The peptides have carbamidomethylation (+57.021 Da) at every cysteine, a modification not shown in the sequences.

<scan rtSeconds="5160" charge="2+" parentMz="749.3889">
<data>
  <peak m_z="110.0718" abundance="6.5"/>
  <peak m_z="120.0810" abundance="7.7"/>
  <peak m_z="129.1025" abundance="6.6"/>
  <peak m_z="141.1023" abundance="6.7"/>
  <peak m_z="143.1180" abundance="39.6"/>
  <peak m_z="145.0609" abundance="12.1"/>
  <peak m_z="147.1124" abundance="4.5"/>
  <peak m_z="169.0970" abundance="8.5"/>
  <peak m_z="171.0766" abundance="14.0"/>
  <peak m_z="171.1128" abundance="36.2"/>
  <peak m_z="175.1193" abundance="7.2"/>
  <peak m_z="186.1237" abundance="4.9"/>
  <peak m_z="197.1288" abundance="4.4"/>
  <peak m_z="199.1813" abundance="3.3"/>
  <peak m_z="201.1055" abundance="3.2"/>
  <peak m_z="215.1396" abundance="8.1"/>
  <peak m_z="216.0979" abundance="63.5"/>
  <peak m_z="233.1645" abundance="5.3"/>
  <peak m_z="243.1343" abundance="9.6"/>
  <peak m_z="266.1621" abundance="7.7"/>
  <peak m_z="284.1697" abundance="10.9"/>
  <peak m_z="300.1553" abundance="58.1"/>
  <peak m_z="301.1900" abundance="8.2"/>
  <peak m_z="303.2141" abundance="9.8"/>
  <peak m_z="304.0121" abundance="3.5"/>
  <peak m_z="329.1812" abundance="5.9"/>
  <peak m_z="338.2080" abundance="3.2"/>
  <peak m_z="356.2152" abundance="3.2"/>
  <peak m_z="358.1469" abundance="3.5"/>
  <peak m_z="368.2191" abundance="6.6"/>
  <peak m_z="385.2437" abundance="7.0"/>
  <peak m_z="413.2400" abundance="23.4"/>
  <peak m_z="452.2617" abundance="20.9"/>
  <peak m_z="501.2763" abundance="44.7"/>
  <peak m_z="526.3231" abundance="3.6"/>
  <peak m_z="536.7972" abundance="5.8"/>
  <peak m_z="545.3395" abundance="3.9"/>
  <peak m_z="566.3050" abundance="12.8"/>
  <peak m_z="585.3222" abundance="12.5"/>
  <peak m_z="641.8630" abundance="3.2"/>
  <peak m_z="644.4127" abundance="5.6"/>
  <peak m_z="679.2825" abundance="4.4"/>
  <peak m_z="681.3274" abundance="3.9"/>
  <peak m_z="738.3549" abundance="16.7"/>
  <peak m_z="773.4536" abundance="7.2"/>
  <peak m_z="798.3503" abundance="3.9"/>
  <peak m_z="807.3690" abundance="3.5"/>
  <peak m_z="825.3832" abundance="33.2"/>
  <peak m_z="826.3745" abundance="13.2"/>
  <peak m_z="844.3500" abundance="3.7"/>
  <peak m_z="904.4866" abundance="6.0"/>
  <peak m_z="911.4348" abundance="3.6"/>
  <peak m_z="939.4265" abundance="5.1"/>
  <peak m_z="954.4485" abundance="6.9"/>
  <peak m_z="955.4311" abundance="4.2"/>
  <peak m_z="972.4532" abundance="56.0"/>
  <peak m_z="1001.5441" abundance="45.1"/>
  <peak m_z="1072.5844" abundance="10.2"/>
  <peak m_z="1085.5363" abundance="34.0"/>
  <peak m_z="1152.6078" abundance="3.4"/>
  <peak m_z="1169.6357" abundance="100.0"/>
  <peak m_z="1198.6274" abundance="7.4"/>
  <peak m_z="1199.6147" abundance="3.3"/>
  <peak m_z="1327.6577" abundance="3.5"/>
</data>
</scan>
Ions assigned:
- 110.0718: immonium H
- 120.0810: immonium F
- 129.1025: y1-H2O
- 141.1023: int. PA-CO
- 143.1180: a2
- 147.1124: y1
- 169.0970: int. PA
- 171.1128: b2
- 215.1396: int. IE-CO
- 243.1343: int. IE
- 266.1621: y2-H2O
- 284.1697: y2
- 300.1553: b3
- 338.2080: int. IEI-H2O
- 356.2152: int. IEI
- 385.2437: a4
- 413.2400: b4
- 452.2617: y4
- 526.3231: b5
- 566.3050: y5
- 681.3274: y6
- 738.3549: y7
- 807.3690: y8-H2O
- 825.3832: y8
- 954.4485: y9-H2O
- 955.4311: y9-NH3
- 972.4532: y9
- 1085.5363: y10
- 1198.6274: y11
- 1327.6577: y12
Candidates, best first:
1. GIEILFSGDNPAHK	99%
Mods: none | Formula: C67H104N18O21 | Theoretical neutral mass: 1496.7623 Da | Share of listed intensity explained: 51% | From protein: Nickel transport system periplasmic component (nikA, A0AAI8QH13) | Location: 369-382
Likely co-fragmented peptide: SGALPAPMEVLEKR (2+, m/z 749.41): b2 145.0609, y1 175.1193, b3 216.0979, y2 303.2141, b4 329.1812, y4 545.3395, y5 644.4127, y6 773.4536, y7 904.4866, y8 1001.5441, y9 1072.5844, y10 1169.6357

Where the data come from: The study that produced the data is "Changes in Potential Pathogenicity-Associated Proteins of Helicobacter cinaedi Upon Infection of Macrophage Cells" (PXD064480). Sample from Helicobacter cinaedi CCUG 18818 = ATCC BAA-847. Recorded for this sample: strain: ATCC BAA-847. The sample was digested using trypsin. The instrument was Q Exactive HF.